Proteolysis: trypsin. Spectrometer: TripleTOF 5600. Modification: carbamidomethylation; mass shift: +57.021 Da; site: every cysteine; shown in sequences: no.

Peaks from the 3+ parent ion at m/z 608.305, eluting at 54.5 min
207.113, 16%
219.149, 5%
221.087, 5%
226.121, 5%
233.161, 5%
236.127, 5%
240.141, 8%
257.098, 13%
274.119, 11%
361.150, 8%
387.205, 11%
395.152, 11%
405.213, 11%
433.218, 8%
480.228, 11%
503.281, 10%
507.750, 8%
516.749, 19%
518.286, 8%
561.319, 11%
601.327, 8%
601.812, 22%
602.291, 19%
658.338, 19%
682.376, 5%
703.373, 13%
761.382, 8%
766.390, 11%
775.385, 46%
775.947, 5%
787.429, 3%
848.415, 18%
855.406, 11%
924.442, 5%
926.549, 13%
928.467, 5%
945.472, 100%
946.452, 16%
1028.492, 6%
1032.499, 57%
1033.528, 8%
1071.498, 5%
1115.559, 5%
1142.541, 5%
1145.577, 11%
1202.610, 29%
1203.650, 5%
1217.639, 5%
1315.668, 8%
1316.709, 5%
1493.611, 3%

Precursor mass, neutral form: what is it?
1821.893 Da, obtained as 3 × (m/z − 1.00728).

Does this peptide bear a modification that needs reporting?
None to report.

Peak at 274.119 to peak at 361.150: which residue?
A gap of 87.031 fits serine (S), residue mass 87.032.

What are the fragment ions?
274.12 is b2; 361.15 is b3; 405.21 is int(SFLG); 507.75 is y9-H2O++; 516.75 is y9++; 601.81 is y11++; 602.29 is p-H2O+++; 658.34 is y12++; 761.38 is y6; 766.39 is y14-H2O++; 775.39 is y14++; 848.42 is y7; 855.41 is y15++; 945.47 is y8; 1032.50 is y9; 1115.56 is b11-H2O; 1145.58 is y10; 1202.61 is y11; 1315.67 is y12

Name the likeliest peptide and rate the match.
LCSFLGLSPSAEEKER
Estimated confidence: 0.99

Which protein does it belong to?
Sulfotransferase (A0A8C7SXZ2), residues 207 to 222 (not unique: other genes encoding it, 10).